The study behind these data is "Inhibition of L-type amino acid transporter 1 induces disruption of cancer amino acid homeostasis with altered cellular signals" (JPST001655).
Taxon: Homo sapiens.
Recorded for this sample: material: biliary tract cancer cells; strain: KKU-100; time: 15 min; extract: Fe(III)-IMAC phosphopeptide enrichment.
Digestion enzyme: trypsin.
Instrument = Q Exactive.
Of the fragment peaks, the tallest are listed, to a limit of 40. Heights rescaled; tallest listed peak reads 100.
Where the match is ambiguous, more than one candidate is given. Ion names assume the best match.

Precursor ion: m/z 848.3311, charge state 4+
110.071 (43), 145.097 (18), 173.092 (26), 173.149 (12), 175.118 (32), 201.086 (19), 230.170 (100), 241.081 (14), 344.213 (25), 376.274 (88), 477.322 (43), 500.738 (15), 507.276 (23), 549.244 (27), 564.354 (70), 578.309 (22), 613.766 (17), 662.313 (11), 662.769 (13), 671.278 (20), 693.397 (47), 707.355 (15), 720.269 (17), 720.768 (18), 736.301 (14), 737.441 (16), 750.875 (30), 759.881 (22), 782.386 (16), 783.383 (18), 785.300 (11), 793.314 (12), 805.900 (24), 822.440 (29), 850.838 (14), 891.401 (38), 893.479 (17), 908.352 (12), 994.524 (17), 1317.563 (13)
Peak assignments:
376.274  y1 +K(tmt)
477.322  y2 +T
564.354  y3 +S
693.397  y4 +E
822.440  y5 +E
893.479  y6 +A
994.524  y7 +T
344.213  b1 +(tmt)-N
507.276  b2 +Y
578.309  b3 +A
707.355  b4 +E
891.401  b6-H3PO4
720.269  b10-H3PO4^2+
145.097  internal AT-CO
173.092  internal AT
201.086  internal AE
110.071  immonium H
230.170  tag ion
720.768  b10-H3PO4^2+ 13C
Rank 1: (tmt)-NYAES(ph)DHS(ph)EDEDNDNNSATAEESTK(tmt) (0.80); else (tmt)-NYAES(ph)DHSEDEDNDNNS(ph)ATAEESTK(tmt) (0.05)
Source protein: Arginine-glutamic acid dipeptide repeats protein (RERE, Q9P2R6) | Taxon: Homo sapiens | Precursor neutral mass: 3389.295 Da